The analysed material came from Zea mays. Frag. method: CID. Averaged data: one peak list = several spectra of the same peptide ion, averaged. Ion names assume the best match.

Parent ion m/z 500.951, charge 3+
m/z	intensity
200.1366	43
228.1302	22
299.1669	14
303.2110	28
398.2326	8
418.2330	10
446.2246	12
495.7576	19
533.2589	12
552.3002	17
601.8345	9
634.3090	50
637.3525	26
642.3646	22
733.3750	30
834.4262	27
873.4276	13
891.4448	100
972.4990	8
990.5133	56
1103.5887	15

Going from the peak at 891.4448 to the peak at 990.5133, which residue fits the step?
The residue mass of valine (V) is 99.0684, which matches the gap of 99.0685.

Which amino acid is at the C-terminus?
Arginine (R).

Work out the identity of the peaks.
mz,ion
200.14,a2
228.13,b2
299.17,b3
303.21,y2
398.23,b4
418.23,y3
446.22,y8++
495.76,y9++
533.26,y4
552.30,y10++
601.83,y11++
634.31,y5
637.35,y12++
733.38,y6
834.43,y7
873.43,y8-H2O
891.44,y8
972.50,y9-H2O
990.51,y9
1103.59,y10

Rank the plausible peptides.
NIAVIVGTVTDDKR (99%)